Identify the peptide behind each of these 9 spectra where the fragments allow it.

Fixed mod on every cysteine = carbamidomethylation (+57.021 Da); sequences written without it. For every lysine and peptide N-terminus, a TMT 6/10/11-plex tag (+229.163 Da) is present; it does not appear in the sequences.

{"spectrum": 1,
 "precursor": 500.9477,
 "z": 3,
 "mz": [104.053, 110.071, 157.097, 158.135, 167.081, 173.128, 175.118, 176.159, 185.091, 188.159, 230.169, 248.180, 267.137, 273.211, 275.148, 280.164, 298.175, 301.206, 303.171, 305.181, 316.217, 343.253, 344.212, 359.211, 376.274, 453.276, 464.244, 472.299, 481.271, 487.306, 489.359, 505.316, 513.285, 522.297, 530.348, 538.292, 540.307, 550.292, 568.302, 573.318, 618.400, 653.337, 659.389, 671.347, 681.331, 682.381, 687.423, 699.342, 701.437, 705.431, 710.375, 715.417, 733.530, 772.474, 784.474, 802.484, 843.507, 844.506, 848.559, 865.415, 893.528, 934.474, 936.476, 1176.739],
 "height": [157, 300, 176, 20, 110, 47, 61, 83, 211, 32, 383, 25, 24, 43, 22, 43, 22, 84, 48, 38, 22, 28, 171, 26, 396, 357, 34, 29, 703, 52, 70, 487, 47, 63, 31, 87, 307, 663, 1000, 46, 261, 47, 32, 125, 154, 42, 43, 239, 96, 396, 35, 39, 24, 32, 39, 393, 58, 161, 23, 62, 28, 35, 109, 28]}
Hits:
#1 NHSMPSIEK (confident)
Annotation: 376.274 [y1]; 505.316 [y2]; 618.400 [y3]; 705.431 [y4]; 802.484 [y5]; 344.212 [b1]; 481.271 [b2]; 568.302 [b3]; 699.342 [b4]; 487.306 [y2-H2O]; 687.423 [y4-H2O]; 784.474 [y5-H2O]; 464.244 [b2-NH3]; 550.292 [b3-H2O]; 681.331 [b4-H2O]; 865.415 [b6-H2O]; 316.217 [a1]; 453.276 [a2]; 540.307 [a3]; 671.347 [a4]; 157.097 [internal-PS-CO]; 167.081 [internal-PS-H2O]; 185.091 [internal-PS]; 280.164 [internal-PSI-H2O]; 298.175 [internal-PSI]; 104.053 [imm(M)]; 110.071 [imm(H)]; 230.169 [whole tag]

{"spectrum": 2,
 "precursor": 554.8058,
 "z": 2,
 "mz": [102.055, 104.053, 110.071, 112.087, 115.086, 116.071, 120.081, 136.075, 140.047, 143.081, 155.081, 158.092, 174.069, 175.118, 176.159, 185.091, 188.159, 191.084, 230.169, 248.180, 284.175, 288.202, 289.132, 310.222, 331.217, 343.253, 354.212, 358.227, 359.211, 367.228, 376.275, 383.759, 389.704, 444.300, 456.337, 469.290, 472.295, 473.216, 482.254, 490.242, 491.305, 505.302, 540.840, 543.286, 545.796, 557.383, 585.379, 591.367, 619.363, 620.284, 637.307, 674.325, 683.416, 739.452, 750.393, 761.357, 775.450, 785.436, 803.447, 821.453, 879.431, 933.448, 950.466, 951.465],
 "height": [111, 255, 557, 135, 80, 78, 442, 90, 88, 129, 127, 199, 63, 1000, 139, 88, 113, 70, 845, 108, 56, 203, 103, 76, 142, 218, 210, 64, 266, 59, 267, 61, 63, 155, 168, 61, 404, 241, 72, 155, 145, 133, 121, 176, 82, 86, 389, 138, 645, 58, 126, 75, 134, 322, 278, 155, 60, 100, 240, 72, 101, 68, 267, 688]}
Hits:
#1 ELFPSMR (likely)
Annotation: 175.118 [y1]; 490.242 [y4]; 637.307 [y5]; 750.393 [y6]; 359.211 [b1]; 472.295 [b2]; 619.363 [b3]; 803.447 [b5]; 158.092 [y1-NH3]; 289.132 [y2-NH3]; 473.216 [y4-NH3]; 620.284 [y5-NH3]; 785.436 [b5-H2O]; 331.217 [a1]; 444.300 [a2]; 591.367 [a3]; 775.450 [a5]; 545.796 [parent-H2O²⁺]; 185.091 [internal-PS]; 102.055 [imm(E)]; 104.053 [imm(M)]; 112.087 [imm(R-NH3)]; 120.081 [imm(F)]; 230.169 [whole tag]

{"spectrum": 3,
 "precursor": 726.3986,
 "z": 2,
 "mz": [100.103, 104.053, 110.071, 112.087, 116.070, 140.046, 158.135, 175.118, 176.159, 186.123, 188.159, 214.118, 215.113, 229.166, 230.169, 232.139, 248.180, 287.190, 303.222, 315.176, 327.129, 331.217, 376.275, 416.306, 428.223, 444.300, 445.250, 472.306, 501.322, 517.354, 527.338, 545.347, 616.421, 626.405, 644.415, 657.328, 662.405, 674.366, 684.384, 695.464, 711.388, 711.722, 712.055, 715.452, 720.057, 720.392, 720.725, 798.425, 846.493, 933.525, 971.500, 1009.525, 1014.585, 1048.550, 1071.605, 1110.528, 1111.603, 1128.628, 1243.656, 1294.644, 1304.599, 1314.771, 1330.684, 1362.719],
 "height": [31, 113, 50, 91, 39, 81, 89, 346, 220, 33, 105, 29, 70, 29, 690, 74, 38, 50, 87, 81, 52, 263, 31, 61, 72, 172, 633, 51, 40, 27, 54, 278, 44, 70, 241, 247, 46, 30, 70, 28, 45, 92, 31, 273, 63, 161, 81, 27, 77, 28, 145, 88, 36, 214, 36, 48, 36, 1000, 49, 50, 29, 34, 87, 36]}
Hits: unknown

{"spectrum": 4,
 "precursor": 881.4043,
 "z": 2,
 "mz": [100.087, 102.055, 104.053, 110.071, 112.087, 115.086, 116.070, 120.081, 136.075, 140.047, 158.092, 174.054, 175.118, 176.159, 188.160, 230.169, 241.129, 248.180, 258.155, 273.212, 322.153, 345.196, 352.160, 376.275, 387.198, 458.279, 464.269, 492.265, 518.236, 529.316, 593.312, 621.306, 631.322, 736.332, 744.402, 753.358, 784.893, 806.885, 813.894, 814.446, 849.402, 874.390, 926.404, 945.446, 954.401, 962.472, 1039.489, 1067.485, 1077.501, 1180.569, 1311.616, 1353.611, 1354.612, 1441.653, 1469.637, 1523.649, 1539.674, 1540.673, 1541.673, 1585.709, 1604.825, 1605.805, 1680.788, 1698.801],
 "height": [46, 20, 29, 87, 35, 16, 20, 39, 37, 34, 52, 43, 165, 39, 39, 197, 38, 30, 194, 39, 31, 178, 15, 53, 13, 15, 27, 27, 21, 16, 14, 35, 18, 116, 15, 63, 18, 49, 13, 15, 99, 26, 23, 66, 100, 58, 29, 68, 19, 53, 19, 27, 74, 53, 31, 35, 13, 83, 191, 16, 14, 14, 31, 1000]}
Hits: unknown

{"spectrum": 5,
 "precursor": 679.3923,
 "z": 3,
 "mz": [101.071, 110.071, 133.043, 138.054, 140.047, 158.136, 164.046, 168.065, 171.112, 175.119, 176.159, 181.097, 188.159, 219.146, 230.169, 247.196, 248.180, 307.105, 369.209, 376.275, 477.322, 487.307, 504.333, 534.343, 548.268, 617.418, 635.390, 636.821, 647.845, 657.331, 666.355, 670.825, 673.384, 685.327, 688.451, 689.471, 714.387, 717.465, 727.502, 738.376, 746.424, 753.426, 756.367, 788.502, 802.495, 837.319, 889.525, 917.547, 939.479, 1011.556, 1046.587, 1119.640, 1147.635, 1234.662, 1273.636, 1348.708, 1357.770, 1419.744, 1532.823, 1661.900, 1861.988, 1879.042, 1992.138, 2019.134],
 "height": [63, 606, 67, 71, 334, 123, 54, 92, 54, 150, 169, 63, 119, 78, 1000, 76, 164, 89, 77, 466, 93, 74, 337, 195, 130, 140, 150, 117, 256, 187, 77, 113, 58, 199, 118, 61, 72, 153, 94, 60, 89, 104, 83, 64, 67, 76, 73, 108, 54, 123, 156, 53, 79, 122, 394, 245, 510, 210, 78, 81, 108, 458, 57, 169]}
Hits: no confident match

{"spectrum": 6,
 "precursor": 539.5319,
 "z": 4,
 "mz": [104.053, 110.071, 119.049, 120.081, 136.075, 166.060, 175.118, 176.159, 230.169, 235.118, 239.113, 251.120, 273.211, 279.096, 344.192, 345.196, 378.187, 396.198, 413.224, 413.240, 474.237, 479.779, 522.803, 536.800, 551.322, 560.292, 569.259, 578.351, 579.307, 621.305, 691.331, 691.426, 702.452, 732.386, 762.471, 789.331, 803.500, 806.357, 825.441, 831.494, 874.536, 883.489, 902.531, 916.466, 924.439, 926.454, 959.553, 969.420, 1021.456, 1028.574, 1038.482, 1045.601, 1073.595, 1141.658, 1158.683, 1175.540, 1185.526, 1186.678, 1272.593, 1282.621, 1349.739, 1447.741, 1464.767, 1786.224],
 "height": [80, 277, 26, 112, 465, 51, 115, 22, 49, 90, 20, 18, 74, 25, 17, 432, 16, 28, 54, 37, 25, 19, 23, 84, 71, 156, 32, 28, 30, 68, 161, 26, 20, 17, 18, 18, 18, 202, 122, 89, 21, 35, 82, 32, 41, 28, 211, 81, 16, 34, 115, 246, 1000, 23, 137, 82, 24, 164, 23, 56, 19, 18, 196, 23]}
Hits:
#1 DKEAGNIYDMFHTR (confident)
Annotation: 175.118 [y1]; 413.224 [y3]; 560.292 [y4]; 691.331 [y5]; 806.357 [y6]; 969.420 [y7]; 345.196 [b1]; 702.452 [b2]; 831.494 [b3]; 902.531 [b4]; 959.553 [b5]; 1073.595 [b6]; 1186.678 [b7]; 1349.739 [b8]; 1464.767 [b9]; 396.198 [y3-NH3]; 789.331 [y6-NH3]; 1447.741 [b9-NH3]; 803.500 [a3]; 874.536 [a4]; 1045.601 [a6]; 1158.683 [a7]; 239.113 [internal-HT]; 279.096 [internal-YD]; 104.053 [imm(M)]; 110.071 [imm(H)]; 120.081 [imm(F)]; 136.075 [imm(Y)]; 230.169 [whole tag]

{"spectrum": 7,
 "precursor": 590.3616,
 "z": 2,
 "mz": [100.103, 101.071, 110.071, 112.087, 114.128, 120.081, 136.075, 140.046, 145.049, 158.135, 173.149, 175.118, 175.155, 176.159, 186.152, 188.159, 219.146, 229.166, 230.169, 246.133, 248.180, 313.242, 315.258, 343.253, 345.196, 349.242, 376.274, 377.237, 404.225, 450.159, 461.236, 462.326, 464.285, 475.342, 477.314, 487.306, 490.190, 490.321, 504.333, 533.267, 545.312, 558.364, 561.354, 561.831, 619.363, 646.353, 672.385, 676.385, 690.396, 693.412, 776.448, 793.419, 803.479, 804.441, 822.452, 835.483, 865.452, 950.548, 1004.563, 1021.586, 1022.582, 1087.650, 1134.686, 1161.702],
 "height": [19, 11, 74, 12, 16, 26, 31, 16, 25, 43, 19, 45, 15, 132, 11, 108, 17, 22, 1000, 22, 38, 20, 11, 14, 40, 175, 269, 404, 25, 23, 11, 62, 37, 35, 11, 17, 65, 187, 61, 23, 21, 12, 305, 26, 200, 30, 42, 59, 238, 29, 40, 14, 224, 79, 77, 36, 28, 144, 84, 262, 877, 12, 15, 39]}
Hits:
#1 FIADGAK (likely)
Annotation: 376.274 [y1]; 504.333 [y3]; 619.363 [y4]; 690.396 [y5]; 803.479 [y6]; 377.237 [b1]; 490.321 [b2]; 561.354 [b3]; 676.385 [b4]; 804.441 [b6]; 487.306 [y3-NH3]; 672.385 [y5-H2O]; 349.242 [a1]; 462.326 [a2]; 776.448 [a6]; 120.081 [imm(F)]; 230.169 [whole tag]

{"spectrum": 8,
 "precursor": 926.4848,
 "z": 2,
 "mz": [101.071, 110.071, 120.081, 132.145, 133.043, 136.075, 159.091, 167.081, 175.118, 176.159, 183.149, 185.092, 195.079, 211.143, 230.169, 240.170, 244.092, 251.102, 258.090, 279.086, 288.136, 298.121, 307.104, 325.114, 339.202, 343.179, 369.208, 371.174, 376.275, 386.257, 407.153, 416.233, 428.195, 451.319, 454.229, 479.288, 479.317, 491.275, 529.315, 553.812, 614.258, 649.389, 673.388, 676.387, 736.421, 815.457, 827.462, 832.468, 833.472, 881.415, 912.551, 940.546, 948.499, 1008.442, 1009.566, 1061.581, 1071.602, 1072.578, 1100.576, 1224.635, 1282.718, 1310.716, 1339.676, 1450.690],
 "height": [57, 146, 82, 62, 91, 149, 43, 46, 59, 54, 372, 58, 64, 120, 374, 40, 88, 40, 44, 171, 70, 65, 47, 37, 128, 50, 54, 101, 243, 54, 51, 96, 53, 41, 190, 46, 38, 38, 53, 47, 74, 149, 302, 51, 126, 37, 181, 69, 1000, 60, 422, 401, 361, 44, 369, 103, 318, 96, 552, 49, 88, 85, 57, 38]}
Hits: not identified

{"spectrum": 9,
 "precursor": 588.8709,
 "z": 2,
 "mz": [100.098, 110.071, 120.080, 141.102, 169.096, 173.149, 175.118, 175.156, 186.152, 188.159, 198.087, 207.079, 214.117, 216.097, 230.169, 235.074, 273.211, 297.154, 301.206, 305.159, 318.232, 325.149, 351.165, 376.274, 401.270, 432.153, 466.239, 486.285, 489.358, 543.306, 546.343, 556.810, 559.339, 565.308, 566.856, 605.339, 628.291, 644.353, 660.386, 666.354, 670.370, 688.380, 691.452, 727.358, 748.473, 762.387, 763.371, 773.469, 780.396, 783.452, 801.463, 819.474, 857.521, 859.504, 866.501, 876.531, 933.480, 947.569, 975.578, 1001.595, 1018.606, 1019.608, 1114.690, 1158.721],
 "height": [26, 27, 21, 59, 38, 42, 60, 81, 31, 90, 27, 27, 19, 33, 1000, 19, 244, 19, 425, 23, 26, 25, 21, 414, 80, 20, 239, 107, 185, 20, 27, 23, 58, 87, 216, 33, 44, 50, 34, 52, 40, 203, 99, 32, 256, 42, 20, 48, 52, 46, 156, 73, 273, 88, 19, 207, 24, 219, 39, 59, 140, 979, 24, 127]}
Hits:
#1 AQGTTLK (likely)
Annotation: 376.274 [y1]; 489.358 [y2]; 691.452 [y4]; 748.473 [y5]; 876.531 [y6]; 301.206 [b1]; 486.285 [b3]; 688.380 [b5]; 801.463 [b6]; 859.504 [y6-NH3]; 670.370 [b5-H2O]; 783.452 [b6-H2O]; 273.211 [a1]; 401.270 [a2]; 660.386 [a5]; 773.469 [a6]; 230.169 [whole tag]

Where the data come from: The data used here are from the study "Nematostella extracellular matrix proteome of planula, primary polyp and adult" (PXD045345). Organism of origin: Nematostella vectensis. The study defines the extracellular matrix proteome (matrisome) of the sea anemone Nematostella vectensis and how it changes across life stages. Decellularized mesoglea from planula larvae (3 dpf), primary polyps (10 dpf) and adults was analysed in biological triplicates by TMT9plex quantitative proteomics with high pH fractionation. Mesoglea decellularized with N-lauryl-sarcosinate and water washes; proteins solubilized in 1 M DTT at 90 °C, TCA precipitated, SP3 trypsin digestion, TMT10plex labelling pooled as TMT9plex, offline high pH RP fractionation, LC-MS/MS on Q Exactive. Cleavage enzyme: trypsin. These spectra were measured on Q Exactive.